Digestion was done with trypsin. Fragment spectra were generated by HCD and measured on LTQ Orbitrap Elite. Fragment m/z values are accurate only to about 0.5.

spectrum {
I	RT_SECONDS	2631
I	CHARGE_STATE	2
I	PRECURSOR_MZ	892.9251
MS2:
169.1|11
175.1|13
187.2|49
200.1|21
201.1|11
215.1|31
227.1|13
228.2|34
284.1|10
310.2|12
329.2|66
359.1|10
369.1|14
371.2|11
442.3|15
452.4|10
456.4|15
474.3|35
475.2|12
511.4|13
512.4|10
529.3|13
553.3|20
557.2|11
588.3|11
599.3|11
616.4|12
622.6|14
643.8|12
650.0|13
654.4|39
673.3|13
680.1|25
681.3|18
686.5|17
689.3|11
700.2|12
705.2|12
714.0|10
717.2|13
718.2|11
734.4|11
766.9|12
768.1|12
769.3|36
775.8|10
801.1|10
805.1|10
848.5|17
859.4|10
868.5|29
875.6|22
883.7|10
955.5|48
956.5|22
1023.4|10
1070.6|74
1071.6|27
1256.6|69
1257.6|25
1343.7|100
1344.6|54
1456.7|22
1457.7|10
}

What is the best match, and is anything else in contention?
TINLSWDSVDTASGYR (very high)

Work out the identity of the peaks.
175.1: y1
553.3: y5
654.4: y6
769.3: y7
868.5: y8
955.5: y9
1070.6: y10
1256.6: y11
1343.7: y12
1456.7: y13
215.1: b2
329.2: b3
442.3: b4
529.3: b5
511.4: b5-H2O
187.2: a2
956.5: y9 isotope
1071.6: y10 isotope
1257.6: y11 isotope
1344.6: y12 isotope
1457.7: y13 isotope